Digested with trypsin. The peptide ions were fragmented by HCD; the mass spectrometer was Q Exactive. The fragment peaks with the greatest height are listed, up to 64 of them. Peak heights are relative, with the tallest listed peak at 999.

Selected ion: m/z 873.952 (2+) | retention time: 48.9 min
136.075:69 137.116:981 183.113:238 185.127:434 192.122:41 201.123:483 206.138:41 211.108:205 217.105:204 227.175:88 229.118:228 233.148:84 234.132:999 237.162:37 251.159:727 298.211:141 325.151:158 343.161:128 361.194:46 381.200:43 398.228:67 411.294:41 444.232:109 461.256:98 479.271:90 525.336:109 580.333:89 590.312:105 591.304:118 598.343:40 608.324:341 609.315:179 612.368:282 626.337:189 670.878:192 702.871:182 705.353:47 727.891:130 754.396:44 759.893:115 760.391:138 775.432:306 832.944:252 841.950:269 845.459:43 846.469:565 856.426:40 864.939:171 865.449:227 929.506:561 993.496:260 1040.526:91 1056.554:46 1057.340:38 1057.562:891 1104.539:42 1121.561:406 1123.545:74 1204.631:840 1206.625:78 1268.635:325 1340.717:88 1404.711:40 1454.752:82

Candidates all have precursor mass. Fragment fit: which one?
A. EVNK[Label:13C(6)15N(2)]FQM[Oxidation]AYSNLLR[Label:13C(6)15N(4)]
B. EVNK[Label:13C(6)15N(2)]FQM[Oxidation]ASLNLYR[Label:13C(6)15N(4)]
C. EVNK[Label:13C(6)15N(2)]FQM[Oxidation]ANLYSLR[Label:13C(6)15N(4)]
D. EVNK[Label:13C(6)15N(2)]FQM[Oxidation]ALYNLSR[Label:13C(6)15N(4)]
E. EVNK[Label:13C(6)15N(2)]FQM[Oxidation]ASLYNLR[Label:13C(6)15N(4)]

A. Totals of matched b and y ions: 17 for A, 13 for B, 14 for C, 13 for D and 14 for E.

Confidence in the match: secure, 99%
Matched peaks: 1057.562 = y9-CH4SO, 1204.631 = y10-CH4SO, 251.159 = int NK[Label:13C(6)15N(2)], 846.469 = y7, 929.506 = y8-CH4SO, 201.123 = a2, 185.127 = y1, 1121.561 = y9, 608.324 = b5-H2O, 1268.635 = y10, 775.432 = y6, 612.368 = y5, 841.950 = p-CH4SO²⁺, 993.496 = y8, 229.118 = b2, 865.449 = p-H2O²⁺ M+1, 211.108 = b2-H2O, 670.878 = y11-CH4SO²⁺, 626.337 = b5, 702.871 = y11²⁺, 609.315 = b5-NH3, 864.939 = p-H2O²⁺, 325.151 = b3-H2O, 298.211 = y2, 760.391 = y12²⁺ M+1, 727.891 = y12-CH4SO²⁺, 343.161 = b3, 759.893 = y12²⁺, 525.336 = y4, 461.256 = b4-H2O, 479.271 = b4, 227.175 = int LL, 136.075 = imm(Y), 398.228 = int NK[Label:13C(6)15N(2)]F, 754.396 = b6, 1104.539 = y9-NH3, 411.294 = y3, 598.343 = a5